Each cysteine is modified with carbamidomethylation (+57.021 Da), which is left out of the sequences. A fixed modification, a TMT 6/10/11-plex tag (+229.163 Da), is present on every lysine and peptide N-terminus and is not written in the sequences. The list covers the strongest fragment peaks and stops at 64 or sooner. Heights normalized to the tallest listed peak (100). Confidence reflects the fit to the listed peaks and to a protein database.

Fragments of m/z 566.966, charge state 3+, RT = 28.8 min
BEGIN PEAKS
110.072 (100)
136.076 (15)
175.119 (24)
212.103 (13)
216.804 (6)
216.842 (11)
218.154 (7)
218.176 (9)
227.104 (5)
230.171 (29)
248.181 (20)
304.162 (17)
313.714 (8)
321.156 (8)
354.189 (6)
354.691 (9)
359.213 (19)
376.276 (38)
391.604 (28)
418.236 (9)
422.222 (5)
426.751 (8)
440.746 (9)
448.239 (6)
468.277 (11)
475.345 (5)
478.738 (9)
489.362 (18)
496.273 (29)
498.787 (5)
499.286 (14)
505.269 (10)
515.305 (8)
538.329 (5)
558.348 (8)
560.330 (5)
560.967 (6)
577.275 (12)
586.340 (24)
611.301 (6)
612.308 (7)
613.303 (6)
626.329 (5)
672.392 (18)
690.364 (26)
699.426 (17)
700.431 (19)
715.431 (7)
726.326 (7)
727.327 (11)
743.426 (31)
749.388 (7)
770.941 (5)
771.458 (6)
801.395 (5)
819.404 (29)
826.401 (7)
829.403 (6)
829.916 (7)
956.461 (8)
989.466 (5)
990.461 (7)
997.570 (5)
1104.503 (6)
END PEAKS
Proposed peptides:
- INTNAHELELCR (99%)
Modifications: only the fixed ones | Molecular formula: C68[13C]4H120N21[15N]O23S | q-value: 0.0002 | Stretches of unproven order: I1-T3, L10-C11
Explained peaks:
BEGIN PEAKS
110.072 (100) <imm(H)>
136.076 (15) <?>
175.119 (24) <y1>
212.103 (13) <?>
216.804 (6) <?>
216.842 (11) <?>
218.154 (7) <?>
218.176 (9) <?>
227.104 (5) <?>
230.171 (29) <whole tag>
248.181 (20) <?>
304.162 (17) <?>
313.714 (8) <?>
321.156 (8) <?>
354.189 (6) <?>
354.691 (9) <?>
359.213 (19) <?>
376.276 (38) <?>
391.604 (28) <?>
418.236 (9) <?>
422.222 (5) <?>
426.751 (8) <?>
440.746 (9) <b6++>
448.239 (6) <y3>
468.277 (11) <?>
475.345 (5) <?>
478.738 (9) <y7++>
489.362 (18) <?>
496.273 (29) <?>
498.787 (5) <?>
499.286 (14) <?>
505.269 (10) <b7++>
515.305 (8) <?>
538.329 (5) <?>
558.348 (8) <b3>
560.330 (5) <?>
560.967 (6) <precursor-H2O+++>
577.275 (12) <y4>
586.340 (24) <?>
611.301 (6) <?>
612.308 (7) <?>
613.303 (6) <?>
626.329 (5) <b9++>
672.392 (18) <b4>
690.364 (26) <y5>
699.426 (17) <?>
700.431 (19) <?>
715.431 (7) <a5>
726.326 (7) <?>
727.327 (11) <?>
743.426 (31) <b5>
749.388 (7) <?>
770.941 (5) <?>
771.458 (6) <?>
801.395 (5) <y6-H2O>
819.404 (29) <y6>
826.401 (7) <?>
829.403 (6) <?>
829.916 (7) <?>
956.461 (8) <y7>
989.466 (5) <?>
990.461 (7) <?>
997.570 (5) <?>
1104.503 (6) <?>
END PEAKS

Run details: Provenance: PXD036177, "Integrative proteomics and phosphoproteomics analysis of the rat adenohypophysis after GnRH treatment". The sample was obtained from Rattus norvegicus. Sample conditions: material: adenohypophysis; multiplexed conditions: negative control and GnRH (gonadorelin) treated. Digestion was done with trypsin. The fragmentation method was HCD, and the measurements were made on Q Exactive HF.